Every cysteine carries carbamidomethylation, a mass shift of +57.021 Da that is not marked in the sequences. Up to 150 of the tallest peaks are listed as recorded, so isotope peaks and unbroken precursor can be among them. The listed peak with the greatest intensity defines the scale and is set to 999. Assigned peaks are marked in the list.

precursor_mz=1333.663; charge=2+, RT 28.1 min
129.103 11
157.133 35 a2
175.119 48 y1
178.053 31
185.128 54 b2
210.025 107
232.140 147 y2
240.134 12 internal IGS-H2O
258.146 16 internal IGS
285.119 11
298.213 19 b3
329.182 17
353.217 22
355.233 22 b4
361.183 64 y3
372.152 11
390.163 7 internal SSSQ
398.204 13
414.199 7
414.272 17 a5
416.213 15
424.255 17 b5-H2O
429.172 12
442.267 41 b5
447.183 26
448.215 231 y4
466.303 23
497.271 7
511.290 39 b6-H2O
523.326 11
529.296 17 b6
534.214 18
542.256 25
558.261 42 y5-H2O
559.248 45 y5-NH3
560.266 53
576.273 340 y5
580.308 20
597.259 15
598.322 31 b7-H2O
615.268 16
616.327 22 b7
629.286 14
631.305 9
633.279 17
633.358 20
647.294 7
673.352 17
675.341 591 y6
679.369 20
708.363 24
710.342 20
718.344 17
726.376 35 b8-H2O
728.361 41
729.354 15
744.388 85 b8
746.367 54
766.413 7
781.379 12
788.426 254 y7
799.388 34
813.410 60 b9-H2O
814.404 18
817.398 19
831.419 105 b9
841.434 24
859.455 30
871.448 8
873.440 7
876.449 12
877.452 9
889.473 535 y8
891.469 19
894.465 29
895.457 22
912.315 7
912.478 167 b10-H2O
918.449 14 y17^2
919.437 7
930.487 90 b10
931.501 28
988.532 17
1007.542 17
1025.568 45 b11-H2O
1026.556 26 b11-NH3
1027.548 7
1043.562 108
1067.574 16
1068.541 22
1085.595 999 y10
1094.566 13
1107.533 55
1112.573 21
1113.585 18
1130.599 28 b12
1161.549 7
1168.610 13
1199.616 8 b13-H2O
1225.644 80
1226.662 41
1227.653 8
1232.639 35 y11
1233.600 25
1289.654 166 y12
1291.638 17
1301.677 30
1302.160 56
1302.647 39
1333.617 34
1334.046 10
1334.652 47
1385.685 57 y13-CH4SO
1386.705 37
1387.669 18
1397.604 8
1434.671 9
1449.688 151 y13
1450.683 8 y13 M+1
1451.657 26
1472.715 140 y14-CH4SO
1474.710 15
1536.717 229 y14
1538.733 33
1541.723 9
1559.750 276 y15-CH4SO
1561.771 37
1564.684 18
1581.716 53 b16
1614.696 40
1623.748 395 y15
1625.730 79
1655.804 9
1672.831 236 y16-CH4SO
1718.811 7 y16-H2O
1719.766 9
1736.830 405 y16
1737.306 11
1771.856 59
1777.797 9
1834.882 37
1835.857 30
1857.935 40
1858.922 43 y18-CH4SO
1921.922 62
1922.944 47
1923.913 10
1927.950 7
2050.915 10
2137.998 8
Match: AIIGSSSQSVLSSCGM[+15.9949]PVTIVQSEGR, probability 99%
Share of listed intensity explained: 73%
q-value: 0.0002
Neutral mass: 2665.311 Da

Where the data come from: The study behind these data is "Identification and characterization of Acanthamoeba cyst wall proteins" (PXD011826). Taxon: Acanthamoeba castellanii str. Neff. Sample details: strain: Neff; material: purified mature cyst walls. The digesting enzyme was trypsin.